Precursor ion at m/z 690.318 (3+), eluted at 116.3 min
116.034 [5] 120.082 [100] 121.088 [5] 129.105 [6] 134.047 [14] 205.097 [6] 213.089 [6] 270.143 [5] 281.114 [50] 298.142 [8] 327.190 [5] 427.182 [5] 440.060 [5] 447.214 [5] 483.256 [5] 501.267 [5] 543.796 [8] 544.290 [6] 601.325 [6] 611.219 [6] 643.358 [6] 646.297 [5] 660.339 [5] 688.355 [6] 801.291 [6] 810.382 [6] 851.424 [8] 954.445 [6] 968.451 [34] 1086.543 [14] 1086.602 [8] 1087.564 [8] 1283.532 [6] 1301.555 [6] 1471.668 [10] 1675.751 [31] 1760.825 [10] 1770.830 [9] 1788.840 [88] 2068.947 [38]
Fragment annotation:
- y1-H2O, 116.034
- immonium F, 120.082
- y1, 134.047
- internal GF, 205.097
- y2, 281.114
- internal EPA, 298.142
- internal EPAE, 427.182
- b4-H2O, 483.256
- b4, 501.267
- b18²⁺, 968.451
- b12-H2O, 1283.532
- b12, 1301.555
- b14, 1471.668
- b16, 1675.751
- b17-H2O, 1770.830
- b17, 1788.840
- precursor, 2068.947
Ranked matches:
#1 KKDEPAEESDGDLGFGLFD (prob. 90%)
Modified residues: none
Formula: C90H133N21O35
Monoisotopic mass: 2067.9273 Da
Bonds covered: 6 of 18
Neutral mass: 2067.932 Da

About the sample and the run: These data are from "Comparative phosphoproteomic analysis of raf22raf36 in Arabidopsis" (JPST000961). The analysed material came from Arabidopsis thaliana. The proteins underwent trypsin digestion. MS used: TripleTOF 5600.